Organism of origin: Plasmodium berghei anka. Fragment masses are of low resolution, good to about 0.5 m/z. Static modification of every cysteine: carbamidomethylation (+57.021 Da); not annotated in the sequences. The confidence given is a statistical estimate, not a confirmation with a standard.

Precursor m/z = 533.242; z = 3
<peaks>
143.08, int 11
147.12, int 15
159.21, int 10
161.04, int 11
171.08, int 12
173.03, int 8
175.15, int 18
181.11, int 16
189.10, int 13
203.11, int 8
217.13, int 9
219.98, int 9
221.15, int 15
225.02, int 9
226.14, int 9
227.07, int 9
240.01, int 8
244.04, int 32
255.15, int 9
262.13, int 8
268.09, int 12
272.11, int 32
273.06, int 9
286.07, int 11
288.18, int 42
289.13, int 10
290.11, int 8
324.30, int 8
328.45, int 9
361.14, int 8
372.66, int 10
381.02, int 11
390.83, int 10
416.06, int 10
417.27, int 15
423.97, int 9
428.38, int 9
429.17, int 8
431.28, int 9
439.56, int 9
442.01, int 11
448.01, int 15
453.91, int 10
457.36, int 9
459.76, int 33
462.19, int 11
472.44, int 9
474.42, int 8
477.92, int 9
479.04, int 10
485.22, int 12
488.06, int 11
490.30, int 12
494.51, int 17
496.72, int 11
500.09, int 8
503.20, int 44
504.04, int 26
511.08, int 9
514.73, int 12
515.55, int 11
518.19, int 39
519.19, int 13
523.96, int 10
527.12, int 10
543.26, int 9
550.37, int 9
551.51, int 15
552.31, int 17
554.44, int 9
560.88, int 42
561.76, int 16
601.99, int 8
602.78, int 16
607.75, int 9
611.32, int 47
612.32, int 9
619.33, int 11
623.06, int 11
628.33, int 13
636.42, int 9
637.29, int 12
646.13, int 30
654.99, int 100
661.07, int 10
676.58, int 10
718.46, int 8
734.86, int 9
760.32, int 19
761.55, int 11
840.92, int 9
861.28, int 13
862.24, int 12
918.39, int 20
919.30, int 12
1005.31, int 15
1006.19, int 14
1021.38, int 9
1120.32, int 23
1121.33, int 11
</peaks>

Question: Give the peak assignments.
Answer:
175.15  y1 +R
288.18  y2 +I
417.27  y3 +E
518.19  y4 +T
646.13  y5 +K
760.32  y6 +N
861.28  y7 +T
431.28  y7++
918.39  y8 +G
459.76  y8++
1005.31  y9 +S
503.20  y9++
1120.32  y10 +D
560.88  y10++
611.32  y11++ +T
654.99  y12++ +S
734.86  y13++ +C
477.92  b4
272.11  b2-H2O
519.19  y4 13C
919.30  y8 13C
1121.33  y10 13C

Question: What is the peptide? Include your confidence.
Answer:
* ECSTDSGTNKTEIR (confidence 99%)